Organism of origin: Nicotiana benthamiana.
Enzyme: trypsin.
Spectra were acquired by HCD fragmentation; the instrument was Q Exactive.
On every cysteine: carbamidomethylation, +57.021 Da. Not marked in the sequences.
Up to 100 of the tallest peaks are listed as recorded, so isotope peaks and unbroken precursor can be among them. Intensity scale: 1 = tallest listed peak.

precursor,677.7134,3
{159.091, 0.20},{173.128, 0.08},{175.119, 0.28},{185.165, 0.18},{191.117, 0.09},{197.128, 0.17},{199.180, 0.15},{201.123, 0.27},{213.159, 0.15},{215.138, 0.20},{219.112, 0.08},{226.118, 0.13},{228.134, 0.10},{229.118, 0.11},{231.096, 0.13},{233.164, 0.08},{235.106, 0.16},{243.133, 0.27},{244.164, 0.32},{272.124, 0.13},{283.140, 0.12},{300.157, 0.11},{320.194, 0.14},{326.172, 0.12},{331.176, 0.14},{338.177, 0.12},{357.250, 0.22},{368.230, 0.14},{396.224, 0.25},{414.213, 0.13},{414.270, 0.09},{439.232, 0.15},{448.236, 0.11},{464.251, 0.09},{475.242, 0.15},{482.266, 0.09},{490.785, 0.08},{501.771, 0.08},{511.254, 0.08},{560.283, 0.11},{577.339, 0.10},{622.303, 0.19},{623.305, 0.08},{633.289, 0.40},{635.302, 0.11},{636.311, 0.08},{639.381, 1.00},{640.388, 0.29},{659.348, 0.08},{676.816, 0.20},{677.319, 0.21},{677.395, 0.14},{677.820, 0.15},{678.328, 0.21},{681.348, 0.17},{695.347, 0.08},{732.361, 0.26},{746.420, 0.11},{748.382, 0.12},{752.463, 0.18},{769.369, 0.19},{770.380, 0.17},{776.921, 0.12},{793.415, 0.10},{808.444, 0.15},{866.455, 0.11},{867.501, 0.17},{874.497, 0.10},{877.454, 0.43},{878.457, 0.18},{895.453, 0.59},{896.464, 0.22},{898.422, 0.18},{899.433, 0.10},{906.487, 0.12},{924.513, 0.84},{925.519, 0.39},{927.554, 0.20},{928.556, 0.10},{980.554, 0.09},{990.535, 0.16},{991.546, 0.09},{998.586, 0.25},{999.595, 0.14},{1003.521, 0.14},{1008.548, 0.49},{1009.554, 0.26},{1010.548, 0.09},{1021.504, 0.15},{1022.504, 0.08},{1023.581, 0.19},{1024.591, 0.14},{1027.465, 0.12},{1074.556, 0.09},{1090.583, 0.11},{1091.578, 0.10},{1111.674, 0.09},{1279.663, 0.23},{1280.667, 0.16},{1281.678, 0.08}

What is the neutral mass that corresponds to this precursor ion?
(m/z − 1.00728) × 3 = 2030.118 Da.

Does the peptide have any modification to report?
None to report.

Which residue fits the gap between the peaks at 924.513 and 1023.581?
The step is 99.068; valine (V) has residue mass 99.068 and matches it.

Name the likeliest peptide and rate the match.
IYHPPSISLVGDIPQGLPK, 99%

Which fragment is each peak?
y2 +PK = 244.164; y3 +L = 357.250; y4 +G = 414.270; y6 +PQ = 639.381; y6^2 = 320.194; y7 +I = 752.463; y9 +GD = 924.513; y10 +V = 1023.581; b3 +IYH = 414.213; b6 +PPS = 695.347; b8^2 +IS = 448.236; b9 +L = 1008.548; b12 +VGD = 1279.663; b8-18 = 877.454; b8-18^2 = 439.232; b9-18 = 990.535; a9 = 980.554; internal VGD = 272.124; internal PQG = 283.140; internal DIP = 326.172; internal IPQG = 396.224; y6 M+1 = 640.388; b8-18 M+1 = 878.457; y9 M+1 = 925.519; b9-18 M+1 = 991.546; b9 M+1 = 1009.554; y10 M+1 = 1024.591; b12 M+1 = 1280.667; b12 M+2 = 1281.678

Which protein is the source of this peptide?
Sulfate transporter 4.1, chloroplastic-like (LOC104227828, A0A1U7WMG2, Nicotiana sylvestris), residues 306 to 324 (not unique: other genes encoding it, 1).

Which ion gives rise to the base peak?
Peak m/z 639.381 -> y6: the last 6 residues (PQGLPK), charge 1+.

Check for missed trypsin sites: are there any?
The peptide contains none.